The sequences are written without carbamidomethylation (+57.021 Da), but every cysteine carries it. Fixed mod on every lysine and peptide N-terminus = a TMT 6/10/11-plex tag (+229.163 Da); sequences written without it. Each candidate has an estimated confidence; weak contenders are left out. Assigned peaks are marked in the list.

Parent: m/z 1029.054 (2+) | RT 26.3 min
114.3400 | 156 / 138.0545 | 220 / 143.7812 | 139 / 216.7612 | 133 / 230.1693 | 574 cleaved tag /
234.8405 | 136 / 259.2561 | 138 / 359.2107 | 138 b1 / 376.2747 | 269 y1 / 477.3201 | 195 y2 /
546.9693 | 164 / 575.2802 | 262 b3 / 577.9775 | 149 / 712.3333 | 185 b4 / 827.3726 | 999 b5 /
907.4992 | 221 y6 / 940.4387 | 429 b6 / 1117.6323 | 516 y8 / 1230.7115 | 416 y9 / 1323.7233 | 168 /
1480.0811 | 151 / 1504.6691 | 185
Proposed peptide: ESEHDLPLGEIMTK - very high
Modifications: only the fixed ones
Calculated mass: 2056.0916 Da
Intensity explained: 71%
Cleavages seen: 8 of 13

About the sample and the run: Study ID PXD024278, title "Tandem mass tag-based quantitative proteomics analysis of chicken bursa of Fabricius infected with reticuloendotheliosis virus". Sample origin: Gallus gallus. Sample details: strain: specific-pathogen-free chicken; material: bursa of Fabricius; fraction: 5. Protein cleavage by trypsin. MS instrument: Q Exactive Plus | fragmentation: HCD.